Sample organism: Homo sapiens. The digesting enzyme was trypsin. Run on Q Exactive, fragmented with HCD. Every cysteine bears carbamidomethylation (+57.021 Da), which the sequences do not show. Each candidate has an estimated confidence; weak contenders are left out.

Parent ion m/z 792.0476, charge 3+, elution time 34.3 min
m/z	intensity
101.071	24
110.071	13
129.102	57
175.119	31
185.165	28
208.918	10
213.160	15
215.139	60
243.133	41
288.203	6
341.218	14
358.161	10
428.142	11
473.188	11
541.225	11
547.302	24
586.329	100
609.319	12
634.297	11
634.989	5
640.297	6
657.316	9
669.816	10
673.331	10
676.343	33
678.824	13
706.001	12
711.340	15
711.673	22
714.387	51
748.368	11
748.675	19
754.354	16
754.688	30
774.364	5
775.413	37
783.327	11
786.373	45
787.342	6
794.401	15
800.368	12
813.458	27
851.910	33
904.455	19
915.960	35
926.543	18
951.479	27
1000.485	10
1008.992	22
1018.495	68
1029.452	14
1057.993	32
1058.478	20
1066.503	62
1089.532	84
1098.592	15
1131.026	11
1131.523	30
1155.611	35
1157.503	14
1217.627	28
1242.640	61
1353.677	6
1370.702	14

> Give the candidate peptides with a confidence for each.
LEDDAKDNQQKANEVEQMIR
Estimated probability: 0.99

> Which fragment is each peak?
ion	m/z
imm(Q)	101.071
y1	175.119
a2	215.139
b2	243.133
y2	288.203
b3	358.161
b4	473.188
y4	547.302
y10²⁺	609.319
b11-H2O²⁺	634.297
b12-H2O²⁺	669.816
y5	676.343
b12²⁺	678.824
y18³⁺	711.340
y18³⁺+i	711.673
y19³⁺	754.354
y19³⁺+i	754.688
y6	775.413
precursor-NH3³⁺	786.373
b7	787.342
y13²⁺	794.401
b14²⁺	800.368
y14²⁺	851.910
y7	904.455
y15²⁺	915.960
y16²⁺	951.479
y8-H2O	1000.485
y17²⁺	1008.992
y8	1018.495
b9	1029.452
y18-NH3²⁺	1057.993
y18²⁺	1066.503
y9	1089.532
y19²⁺	1131.026
b10	1157.503
y10	1217.627